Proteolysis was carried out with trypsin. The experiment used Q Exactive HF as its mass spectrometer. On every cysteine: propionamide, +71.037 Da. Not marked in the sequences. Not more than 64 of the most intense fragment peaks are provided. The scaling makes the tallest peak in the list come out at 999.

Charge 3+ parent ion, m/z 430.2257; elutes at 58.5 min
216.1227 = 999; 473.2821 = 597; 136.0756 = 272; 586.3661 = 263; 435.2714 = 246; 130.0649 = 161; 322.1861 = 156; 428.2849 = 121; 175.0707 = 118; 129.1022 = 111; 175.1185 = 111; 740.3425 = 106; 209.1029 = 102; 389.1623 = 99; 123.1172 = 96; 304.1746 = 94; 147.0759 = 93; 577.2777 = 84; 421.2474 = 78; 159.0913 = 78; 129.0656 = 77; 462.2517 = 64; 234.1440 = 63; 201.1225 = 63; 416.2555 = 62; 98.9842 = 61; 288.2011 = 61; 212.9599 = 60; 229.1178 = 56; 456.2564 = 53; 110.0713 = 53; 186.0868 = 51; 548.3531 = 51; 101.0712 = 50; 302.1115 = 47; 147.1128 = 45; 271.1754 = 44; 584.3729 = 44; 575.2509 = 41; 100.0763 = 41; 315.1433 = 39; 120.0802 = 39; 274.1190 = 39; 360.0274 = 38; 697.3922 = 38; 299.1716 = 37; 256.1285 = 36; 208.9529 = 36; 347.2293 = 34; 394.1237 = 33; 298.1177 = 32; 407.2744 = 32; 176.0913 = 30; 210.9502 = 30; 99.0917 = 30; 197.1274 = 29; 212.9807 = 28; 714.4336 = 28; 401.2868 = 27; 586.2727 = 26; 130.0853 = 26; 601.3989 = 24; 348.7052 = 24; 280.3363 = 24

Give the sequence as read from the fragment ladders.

The precursor is at m/z 430.2257, its charge is 3+, and its neutral mass is 1287.655 Da.

y series (read from the C-terminus; start 19.018, water plus a proton):
y1 175.1185: +156.1007 = R
y2 288.2011: +113.0826 = L/I
y3 416.2555: +128.0544 = Q
y4 473.2821: +57.0266 = G
y5 586.3661: +113.0840 = L/I
y6 714.4336: +128.0675 = Q
Difference between MH+ and the last y ion: 574.23 = a gap, left open

b series, read from the N-terminus, starting from a proton (1.007):
b(n) 175.0707: +174.0634 = maybe C(+71.04), or S + S
b(n) 389.1623: +214.0916 = a gap consistent with D + V
b(n) 575.2509: +186.0886 = W

Together the steps give [gap 174.0634][gap 214.0916]WQLGQLR, with each open stretch written as its mass. Leu and Ile weigh the same, so both are written L.

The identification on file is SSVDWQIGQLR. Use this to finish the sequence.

- SS: calculated 174.064, observed 174.0634
- VD: calculated 214.095, observed 214.0916
Its calculated mass is 1287.657 Da, and the precursor gives 1287.655.

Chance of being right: 99%
Peak identities:
101.07	imm(Q)
147.08	a2
159.09	imm(W)
175.07	b2
175.12	y1
256.13	b3-H2O
271.18	y2-NH3
288.20	y2
299.17	int. QIG
389.16	b4
416.26	y3
456.26	y4-NH3
473.28	y4
575.25	b5
586.37	y5
697.39	y6-NH3
714.43	y6
Likely co-fragmented peptide: HALIIYDDLSK, charge 3, m/z 429.90; its peaks: y1 147.11, b2 209.10, y2 234.14, b3 322.19, y3 347.23, b4 435.27, y4 462.25, b5 548.35, y5 577.28, y6 740.34